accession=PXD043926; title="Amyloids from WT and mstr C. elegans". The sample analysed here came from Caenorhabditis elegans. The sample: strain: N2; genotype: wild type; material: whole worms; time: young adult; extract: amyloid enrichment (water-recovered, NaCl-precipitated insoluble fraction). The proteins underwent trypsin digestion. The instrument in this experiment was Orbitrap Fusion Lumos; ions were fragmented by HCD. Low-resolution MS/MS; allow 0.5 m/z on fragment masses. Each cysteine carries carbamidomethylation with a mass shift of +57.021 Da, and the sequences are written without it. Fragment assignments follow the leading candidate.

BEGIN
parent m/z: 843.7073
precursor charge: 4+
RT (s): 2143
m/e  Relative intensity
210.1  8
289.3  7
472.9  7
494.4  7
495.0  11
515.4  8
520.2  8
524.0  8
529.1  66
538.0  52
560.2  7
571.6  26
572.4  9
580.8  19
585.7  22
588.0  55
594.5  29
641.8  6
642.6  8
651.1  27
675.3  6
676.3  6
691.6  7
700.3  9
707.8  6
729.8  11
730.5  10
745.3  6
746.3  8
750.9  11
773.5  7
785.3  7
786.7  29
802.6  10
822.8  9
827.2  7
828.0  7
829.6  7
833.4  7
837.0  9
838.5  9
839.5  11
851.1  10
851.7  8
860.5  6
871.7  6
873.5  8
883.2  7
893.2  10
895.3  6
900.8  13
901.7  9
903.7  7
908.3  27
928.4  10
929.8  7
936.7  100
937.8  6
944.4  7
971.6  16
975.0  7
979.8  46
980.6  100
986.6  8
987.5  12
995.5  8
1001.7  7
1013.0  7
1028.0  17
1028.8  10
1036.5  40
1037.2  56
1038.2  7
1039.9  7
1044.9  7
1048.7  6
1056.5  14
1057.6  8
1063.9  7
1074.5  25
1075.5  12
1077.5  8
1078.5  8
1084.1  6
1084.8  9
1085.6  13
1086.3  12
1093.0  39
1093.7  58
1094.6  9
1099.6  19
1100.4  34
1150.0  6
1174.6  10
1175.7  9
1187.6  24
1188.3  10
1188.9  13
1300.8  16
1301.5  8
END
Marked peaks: 289.3 [y3 +AAK]; 560.2 [y6 +ASI]; 675.3 [y7 +D]; 746.3 [y8 +A]; 980.6 [y10 +SF]; 1077.5 [y11 +P]; 1174.6 [y12 +P]; 588.0 [y12 2+]; 786.7 [y16 2+]; 851.1 [y17 2+ +E]; 908.3 [y18 2+ +N]; 936.7 [y19 2+ +G]; 979.8 [y20 2+ +S]; 1036.5 [y21 2+ +L]; 1093.0 [y22 2+ +L]; 1150.0 [y23 2+ +I]; 802.6 [b7]; 873.5 [b8 +A]; 987.5 [b9 +N]; 494.4 [b9 2+]; 1074.5 [b10 +S]; 538.0 [b10 2+]; 1187.6 [b11 +I]; 594.5 [b11 2+]; 1300.8 [b12 +L]; 651.1 [b12 2+]; 750.9 [b14 2+ +LS]; 1099.6 [b21 2+]; 1056.5 [b10-H2O]; 839.5 [p-H2O 4+]; 1075.5 [b10 isotope]; 1175.7 [y12 isotope]
Call: AGLQRLYANSILLSGNEIGRAPPSFADASIAAK (prob. 0.99)
Mods: none
Elemental formula: C149H243N43O46
Precursor mass error: +0.1 ppm
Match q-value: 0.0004
Source protein: F-ATPase gamma subunit (CELE_Y69A2AR.18, Q95XJ0)
Precursor neutral mass: 3370.800 Da
Residues the ladder does not order: A1-Y7, I18-A21, S24-F25, A28-I30, A31-K33